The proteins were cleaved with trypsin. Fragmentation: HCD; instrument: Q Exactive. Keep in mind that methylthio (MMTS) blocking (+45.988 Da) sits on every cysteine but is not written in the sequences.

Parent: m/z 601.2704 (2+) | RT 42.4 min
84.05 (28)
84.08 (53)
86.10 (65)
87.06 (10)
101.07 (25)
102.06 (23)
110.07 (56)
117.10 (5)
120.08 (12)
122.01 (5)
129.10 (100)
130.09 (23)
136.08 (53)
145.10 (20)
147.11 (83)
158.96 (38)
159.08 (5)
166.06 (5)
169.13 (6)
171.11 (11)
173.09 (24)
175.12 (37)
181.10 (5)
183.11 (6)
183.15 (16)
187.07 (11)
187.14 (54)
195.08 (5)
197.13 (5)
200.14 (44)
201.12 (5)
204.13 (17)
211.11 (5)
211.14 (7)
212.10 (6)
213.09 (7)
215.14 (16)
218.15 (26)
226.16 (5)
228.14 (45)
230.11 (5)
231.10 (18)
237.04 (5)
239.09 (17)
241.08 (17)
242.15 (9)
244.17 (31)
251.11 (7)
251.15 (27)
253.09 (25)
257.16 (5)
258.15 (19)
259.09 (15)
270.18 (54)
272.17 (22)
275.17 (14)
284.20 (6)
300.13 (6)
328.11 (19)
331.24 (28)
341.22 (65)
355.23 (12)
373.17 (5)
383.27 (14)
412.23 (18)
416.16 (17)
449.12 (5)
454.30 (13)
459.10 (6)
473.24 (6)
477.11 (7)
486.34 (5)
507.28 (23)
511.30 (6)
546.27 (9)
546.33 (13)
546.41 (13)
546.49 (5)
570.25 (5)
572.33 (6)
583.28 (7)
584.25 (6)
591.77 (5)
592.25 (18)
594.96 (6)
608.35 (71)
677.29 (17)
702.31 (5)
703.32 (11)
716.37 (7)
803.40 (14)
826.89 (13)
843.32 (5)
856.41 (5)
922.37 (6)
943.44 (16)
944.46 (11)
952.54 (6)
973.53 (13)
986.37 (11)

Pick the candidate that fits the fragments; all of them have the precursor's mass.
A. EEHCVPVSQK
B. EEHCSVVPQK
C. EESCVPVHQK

Option: C; peptide: EESCVPVHQK.

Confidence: 99%
Ions assigned: y1 at 147.11 | y2 at 275.17 | y3 at 412.23 | y4 at 511.30 | y5 at 608.35 | y7 at 856.41 | y8 at 943.44 | b2 at 259.09 | y1-H2O at 129.10 | y1-NH3 at 130.09 | y2-H2O at 257.16 | y2-NH3 at 258.15 | b2-H2O at 241.08 | b3-H2O at 328.11 | b4-H2O at 477.11 | a1 at 102.06 | a2 at 231.10 | immonium E-H2O at 84.05 | immonium K-NH3 at 84.08 | immonium Q at 101.07 | immonium H at 110.07